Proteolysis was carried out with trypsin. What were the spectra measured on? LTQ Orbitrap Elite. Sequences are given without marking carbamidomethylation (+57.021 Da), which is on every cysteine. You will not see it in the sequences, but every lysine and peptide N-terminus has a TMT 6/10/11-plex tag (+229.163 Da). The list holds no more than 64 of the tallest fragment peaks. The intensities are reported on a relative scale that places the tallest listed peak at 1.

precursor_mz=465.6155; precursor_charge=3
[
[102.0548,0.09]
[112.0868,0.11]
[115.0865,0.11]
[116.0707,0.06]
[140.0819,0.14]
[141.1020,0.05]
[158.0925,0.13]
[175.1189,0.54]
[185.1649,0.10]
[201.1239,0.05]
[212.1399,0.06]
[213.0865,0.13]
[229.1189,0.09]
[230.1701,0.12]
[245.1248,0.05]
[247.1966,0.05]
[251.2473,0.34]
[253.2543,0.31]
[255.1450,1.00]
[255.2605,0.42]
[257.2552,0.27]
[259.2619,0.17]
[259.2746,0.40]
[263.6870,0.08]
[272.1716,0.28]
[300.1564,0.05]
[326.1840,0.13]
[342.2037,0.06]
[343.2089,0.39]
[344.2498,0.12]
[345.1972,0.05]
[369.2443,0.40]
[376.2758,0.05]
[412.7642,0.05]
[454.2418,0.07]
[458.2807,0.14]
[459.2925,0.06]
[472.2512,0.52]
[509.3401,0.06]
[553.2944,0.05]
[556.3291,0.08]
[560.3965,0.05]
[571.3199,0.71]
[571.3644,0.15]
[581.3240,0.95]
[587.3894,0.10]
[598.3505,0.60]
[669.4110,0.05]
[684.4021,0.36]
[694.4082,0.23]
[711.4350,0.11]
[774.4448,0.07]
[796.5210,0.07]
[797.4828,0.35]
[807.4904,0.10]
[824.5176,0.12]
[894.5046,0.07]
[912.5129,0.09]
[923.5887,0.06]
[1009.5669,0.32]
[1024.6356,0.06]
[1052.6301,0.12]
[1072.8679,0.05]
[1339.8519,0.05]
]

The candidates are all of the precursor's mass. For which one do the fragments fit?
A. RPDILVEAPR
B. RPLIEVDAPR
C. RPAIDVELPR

A, that is, RPDILVEAPR.

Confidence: 0.99
Peak labels: 255.1450 is y2-NH3 | 581.3240 is b3-NH3 | 571.3199 is y5 | 598.3505 is b3 | 175.1189 is y1 | 472.2512 is y4 | 343.2089 is y3 | 684.4021 is y6 | 797.4828 is y7 | 1009.5669 is y9 | 272.1716 is y2 | 694.4082 is b4-NH3 | 326.1840 is y3-NH3 | 158.0925 is y1-NH3 | 213.0865 is int(PD) | 230.1701 is tag ion | 1052.6301 is b7 | 824.5176 is b5 | 112.0868 is Imm-R-NH3 | 711.4350 is b4 | 807.4904 is b5-NH3 | 229.1189 is int(DI) | 102.0548 is Imm-E | 912.5129 is y8 | 796.5210 is a5 | 894.5046 is y8-H2O | 454.2418 is y4-H2O | 923.5887 is b6 | 342.2037 is int(DIL) | 1024.6356 is a7 | 201.1239 is int(DI-CO) | 412.7642 is b5^2+ | 300.1564 is int(VEA)